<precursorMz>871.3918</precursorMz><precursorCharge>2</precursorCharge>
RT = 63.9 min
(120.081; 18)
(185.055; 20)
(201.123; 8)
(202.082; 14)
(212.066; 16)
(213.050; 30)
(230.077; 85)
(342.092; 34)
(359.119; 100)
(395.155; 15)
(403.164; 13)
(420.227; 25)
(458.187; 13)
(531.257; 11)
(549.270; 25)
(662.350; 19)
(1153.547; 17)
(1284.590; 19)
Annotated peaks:
- F immonium, 120.081
- a2+, 202.082
- b2-H2O+, 212.066
- b2-NH3+, 213.050
- b2+, 230.077
- b3-NH3+, 342.092
- b3+, 359.119
- int IEC[Carbamidomethyl], 403.164
- y3+, 420.227
- b4+, 458.187
- y4-H2O+, 531.257
- y4+, 549.270
- y5+, 662.350
- y9+, 1153.547
- y10+, 1284.590
Suggested sequence: DNEVMDTFQIEC[Carbamidomethyl]LK
Probability correct: 99%
Alternatives: none in contention
Formula: C73H116N18O27S2; Precursor error: -0.5 ppm; Share of listed intensity explained: 91%; Cleavages seen: 7 of 13; Species: Mus musculus; Precursor neutral mass: 1740.769 Da

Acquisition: Species sampled: Mus musculus. The sample: strain: CD1; material: plasma; extract: heparin-bound fraction; health: normal pancreas. Proteins were proteolysed with trypsin. Mass spectrometer used: Q Exactive.